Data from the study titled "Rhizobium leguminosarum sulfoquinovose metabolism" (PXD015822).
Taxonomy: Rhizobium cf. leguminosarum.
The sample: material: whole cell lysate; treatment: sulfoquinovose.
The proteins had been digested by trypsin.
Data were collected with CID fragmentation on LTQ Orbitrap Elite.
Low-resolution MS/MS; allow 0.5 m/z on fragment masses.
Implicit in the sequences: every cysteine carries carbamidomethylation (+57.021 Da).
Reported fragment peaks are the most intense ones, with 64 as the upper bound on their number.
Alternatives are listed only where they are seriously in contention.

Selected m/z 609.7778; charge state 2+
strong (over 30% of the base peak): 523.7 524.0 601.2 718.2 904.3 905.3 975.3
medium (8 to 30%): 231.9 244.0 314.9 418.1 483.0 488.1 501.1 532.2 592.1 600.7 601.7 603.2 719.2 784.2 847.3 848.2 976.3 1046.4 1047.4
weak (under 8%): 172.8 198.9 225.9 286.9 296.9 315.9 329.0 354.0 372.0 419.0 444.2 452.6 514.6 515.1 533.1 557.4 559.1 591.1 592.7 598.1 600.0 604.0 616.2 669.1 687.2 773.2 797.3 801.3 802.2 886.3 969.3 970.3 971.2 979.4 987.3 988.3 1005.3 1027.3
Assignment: TAAAGEDANWGR
Probability: 99%
Modified residues: none
Intensity explained: 77%
Bonds covered: 9 of 11
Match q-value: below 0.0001
Precursor neutral mass: 1217.541 Da
Fragment assignments: y10++ = 523.7, y8 = 904.3, y9 = 975.3, y6 = 718.2, y8 isotope = 905.3, y10 = 1046.4, y7 = 847.3, p-H2O++ = 600.7, y4 = 532.2, b3 = 244.0, y3 = 418.1, b4 = 314.9, y9++ = 488.1, y6 isotope = 719.2, y5 = 603.2, y9 isotope = 976.3, y10 isotope = 1047.4, b6 = 501.1, b6-H2O = 483.0, y7 isotope = 848.2, y2 = 231.9, b9-NH3 = 784.2, b10 = 987.3, b8 = 687.2, b9 = 801.3, b10-H2O = 969.3, y8++ = 452.6, b5-H2O = 354.0, y5 isotope = 604.0, y3 isotope = 419.0, b8-H2O = 669.1, b7-H2O = 598.1, y4 isotope = 533.1, b5 = 372.0, b9 isotope = 802.2, y8-H2O = 886.3, a9 = 773.2, b11-NH3 = 1027.3, b7 = 616.2